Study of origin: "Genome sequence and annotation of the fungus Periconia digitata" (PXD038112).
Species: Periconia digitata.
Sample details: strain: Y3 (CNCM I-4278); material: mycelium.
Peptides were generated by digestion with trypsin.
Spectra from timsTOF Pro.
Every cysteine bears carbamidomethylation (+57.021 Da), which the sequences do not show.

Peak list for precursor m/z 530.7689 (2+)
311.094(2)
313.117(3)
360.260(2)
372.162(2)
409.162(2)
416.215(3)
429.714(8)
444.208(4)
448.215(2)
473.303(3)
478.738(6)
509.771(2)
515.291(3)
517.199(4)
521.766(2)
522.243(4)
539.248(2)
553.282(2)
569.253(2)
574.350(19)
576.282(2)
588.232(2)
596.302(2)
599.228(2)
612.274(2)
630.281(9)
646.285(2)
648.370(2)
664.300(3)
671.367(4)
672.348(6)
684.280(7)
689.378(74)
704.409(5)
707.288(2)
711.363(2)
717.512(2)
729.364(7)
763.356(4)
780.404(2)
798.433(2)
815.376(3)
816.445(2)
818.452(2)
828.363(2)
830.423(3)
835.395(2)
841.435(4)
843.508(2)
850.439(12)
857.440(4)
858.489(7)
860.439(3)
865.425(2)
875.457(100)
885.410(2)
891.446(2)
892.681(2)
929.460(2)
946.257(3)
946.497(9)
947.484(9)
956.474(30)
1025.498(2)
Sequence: NAWDTNLVK
Estimated confidence: high, 99%
PTMs: none | Chemical formula: C47H73N13O15 | Calculated mass: 1059.5349 Da | Mass error: -11.0 ppm | Intensity explained: 59% | Bonds covered: 6 of 8 | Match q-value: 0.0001 | From protein: Coronin (PDIGIT_LOCUS10361, A0A9W4XX81) | Protein positions: 33-41 | Observed mass: 1059.523 Da | Order not shown by the fragments: N6-L7, V8-K9
Ions assigned:
473.30: y4
574.35: y5
689.38: y6
875.46: y7
946.50: y8
372.16: b3
588.23: b5
815.38: b7
671.37: y6-H2O
672.35: y6-NH3
857.44: y7-H2O
429.71: y7-NH3++
929.46: y8-NH3
684.28: b6-H2O
521.77: prec-H2O++
444.21: internal DTNL
517.20: internal WDTN